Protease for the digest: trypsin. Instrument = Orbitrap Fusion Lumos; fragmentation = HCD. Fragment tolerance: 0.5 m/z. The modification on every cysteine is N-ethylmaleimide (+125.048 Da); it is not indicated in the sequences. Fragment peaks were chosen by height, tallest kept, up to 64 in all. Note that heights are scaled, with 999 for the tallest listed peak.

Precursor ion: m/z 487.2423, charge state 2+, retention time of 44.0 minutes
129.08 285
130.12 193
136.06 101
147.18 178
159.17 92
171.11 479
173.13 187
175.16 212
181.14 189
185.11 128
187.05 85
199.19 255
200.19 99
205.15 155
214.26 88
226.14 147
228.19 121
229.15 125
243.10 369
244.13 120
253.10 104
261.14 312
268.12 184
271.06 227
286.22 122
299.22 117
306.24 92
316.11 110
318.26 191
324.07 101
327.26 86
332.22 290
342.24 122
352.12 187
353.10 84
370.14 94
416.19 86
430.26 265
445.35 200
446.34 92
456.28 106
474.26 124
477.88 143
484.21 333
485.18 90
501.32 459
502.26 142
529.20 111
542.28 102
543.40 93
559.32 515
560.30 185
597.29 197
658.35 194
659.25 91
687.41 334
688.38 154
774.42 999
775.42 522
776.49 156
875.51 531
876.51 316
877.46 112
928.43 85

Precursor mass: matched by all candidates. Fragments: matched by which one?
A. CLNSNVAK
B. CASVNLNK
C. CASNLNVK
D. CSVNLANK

The answer is D, CSVNLANK.

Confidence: high
Identified fragments:
  147.18 y1 +K
  261.14 y2 +N
  332.22 y3 +A
  445.35 y4 +L
  559.32 y5 +N
  658.35 y6 +V
  316.11 b2 +CS
  529.20 b4 +VN
  129.08 y1-H2O
  243.10 y2-H2O
  542.28 y5-NH3
  560.30 y5 iso1
  659.25 y6 iso1